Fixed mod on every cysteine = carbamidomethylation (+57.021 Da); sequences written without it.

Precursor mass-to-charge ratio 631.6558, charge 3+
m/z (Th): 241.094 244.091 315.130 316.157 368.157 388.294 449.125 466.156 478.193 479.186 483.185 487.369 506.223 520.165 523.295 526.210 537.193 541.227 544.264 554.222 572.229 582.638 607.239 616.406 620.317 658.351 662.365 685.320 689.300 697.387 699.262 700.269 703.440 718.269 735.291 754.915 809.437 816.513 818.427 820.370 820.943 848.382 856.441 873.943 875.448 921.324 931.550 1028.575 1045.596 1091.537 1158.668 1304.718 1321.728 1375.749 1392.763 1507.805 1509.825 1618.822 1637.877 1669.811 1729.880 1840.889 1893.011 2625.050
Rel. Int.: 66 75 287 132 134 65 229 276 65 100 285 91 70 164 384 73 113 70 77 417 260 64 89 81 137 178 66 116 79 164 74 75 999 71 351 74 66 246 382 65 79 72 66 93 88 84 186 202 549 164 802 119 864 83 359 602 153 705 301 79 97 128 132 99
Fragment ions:
315.130  int. QDA
368.157  b3-H2O
388.294  y3
478.193  int. QDAY
483.185  b4-H2O
487.369  y4
506.223  int. YIND
523.295  y9++
554.222  b5-H2O
572.229  b5
616.406  y5
703.440  y6
718.269  b6-NH3
735.291  b6
809.437  y14-H2O++
816.513  y7
818.427  y14++
848.382  b7
873.943  b15++
931.550  y8
1028.575  y9-NH3
1045.596  y9
1158.668  y10
1304.718  y11-NH3
1321.728  y11
1375.749  y12-NH3
1392.763  y12
1507.805  y13
1618.822  y14-NH3
Ranked matches: {"EQQDAYINDISEVIKK": "very strong"}
Formula: C82H133N21O30
Calculated monoisotopic mass: 1891.9527 Da
Intensity explained: 69%
Bonds covered: 13 of 15
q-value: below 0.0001
Protein: GTP pyrophosphokinase (SAMN05444388_10639, A0A1M5PTW2)
Residues: 221-236
Observed mass: 1891.946 Da
Residues whose order the peaks leave open: E1-Q2, I14-K15

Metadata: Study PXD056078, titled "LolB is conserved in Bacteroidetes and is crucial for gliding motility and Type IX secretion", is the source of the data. Sample species: Flavobacterium johnsoniae. Peptides were produced with trypsin as the protease. Recorded on timsTOF Pro.